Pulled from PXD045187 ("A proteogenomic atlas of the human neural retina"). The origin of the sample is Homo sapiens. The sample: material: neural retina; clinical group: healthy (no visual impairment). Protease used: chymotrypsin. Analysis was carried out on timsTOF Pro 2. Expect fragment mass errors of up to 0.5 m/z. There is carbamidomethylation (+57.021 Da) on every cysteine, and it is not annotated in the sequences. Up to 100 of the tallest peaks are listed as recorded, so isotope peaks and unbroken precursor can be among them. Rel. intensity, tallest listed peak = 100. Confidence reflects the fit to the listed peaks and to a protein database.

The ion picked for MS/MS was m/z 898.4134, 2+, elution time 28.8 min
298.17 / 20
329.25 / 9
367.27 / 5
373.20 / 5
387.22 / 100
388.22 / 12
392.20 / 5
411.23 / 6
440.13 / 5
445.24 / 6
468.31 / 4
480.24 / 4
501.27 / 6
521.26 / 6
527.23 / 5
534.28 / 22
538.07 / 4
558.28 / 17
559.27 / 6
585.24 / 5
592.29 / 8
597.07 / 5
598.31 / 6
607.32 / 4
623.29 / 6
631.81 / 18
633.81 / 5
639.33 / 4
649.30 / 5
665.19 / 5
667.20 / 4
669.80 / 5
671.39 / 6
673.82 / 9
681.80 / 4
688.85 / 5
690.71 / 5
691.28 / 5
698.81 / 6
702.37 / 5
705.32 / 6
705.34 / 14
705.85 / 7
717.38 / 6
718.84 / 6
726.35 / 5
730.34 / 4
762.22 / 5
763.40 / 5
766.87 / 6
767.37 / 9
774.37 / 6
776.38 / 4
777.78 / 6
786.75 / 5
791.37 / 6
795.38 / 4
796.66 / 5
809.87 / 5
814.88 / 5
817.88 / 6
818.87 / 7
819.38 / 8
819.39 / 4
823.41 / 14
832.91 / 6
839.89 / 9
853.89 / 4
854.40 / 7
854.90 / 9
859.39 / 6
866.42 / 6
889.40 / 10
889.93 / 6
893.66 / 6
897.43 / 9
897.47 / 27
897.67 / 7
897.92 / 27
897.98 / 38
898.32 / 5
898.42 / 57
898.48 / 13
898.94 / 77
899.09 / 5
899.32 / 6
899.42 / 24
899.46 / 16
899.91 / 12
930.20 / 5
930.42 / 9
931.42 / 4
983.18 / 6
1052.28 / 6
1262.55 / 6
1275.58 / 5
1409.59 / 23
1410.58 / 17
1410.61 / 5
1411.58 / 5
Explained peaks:
| m/z | ion |
|---|---|
| 329.25 | b3+ |
| 387.22 | y4+ |
| 388.22 | y4+ isotope |
| 534.28 | y5+ |
| 558.28 | b6+ |
| 559.27 | b6+ isotope |
| 631.81 | b13++ |
| 705.34 | b14++ |
| 791.37 | y7-H2O+ |
| 859.39 | b9+ |
| 866.42 | y8+ |
| 889.40 | precursor-H2O++ |
| 930.42 | b10+ |
| 931.42 | b10+ isotope |
| 1262.55 | b13+ |
| 1409.59 | b14+ |
| 1410.58 | y14+ |
Top candidate: KLSGGDDDAAGQFFPEAA (almost certain)
Error: +3.4 ppm; Explained intensity: 28%; Backbone bonds with an ion: 7 of 17; Source protein: Annexin A6 (ANXA6, P08133); Observed mass: 1794.812 Da; Cleavage: one end was not made by the enzyme; Order taken from the database: K1-S3, G5-D6, D7-A9, G11-F13, P15-A18